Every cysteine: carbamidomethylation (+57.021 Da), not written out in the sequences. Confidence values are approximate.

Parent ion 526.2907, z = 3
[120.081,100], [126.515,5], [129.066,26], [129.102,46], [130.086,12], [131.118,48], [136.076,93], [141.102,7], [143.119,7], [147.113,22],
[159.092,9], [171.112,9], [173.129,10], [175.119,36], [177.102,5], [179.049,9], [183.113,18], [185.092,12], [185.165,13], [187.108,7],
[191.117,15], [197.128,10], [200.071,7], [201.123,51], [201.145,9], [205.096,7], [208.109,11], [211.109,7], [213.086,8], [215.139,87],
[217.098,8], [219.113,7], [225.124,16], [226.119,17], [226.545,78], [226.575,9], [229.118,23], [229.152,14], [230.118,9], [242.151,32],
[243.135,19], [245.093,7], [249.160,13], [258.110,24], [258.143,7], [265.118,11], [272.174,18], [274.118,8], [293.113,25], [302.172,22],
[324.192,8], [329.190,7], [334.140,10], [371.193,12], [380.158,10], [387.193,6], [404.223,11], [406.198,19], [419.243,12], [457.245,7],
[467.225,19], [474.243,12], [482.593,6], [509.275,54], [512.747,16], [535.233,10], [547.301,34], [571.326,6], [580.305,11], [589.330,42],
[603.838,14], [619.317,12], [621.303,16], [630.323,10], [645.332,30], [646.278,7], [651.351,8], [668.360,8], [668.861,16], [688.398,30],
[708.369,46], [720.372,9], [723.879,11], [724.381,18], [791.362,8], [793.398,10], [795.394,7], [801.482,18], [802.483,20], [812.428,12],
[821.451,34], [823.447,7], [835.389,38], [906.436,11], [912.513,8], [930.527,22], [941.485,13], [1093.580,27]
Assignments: y1-H2O = 129.102, y1-NH3 = 130.086, imm. Y = 136.076, y1 = 147.113, b2-NH3 = 225.124, b2 = 242.151, y2-H2O = 258.143, b3 = 371.193, y3-NH3 = 387.193, EIY internal = 406.198, y8-NH3^2 = 457.245, y9^2 = 547.301, y5-H2O = 571.326, y5 = 589.330, y10^2 = 603.838, b5-NH3 = 630.323, b11^2 = 651.351, y11^2 = 668.360, y6 = 688.398, y12-NH3^2 = 723.879, y12-NH3^2+i = 724.381, y7 = 801.482, y8-H2O = 912.513, y8 = 930.527, y9 = 1093.580
Putative peptide: LQEIYELVGKQEK (0.99)
Modifications: none | Molecular formula: C71H117N17O23 | Mass error: -0.3 ppm | Explained intensity: 29% | Protein: S9 family peptidase (CBS1_05300, A0ABX5QRZ7) | Residues the ladder does not order: L1-Q2, G9-Q11

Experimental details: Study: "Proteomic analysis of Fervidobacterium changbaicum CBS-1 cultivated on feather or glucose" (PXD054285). The biological material was derived from Fervidobacterium changbaicum. The sample: strain: CBS-1; genome: CP026721. Digest: trypsin. Note that the instrument was Orbitrap Exploris 480.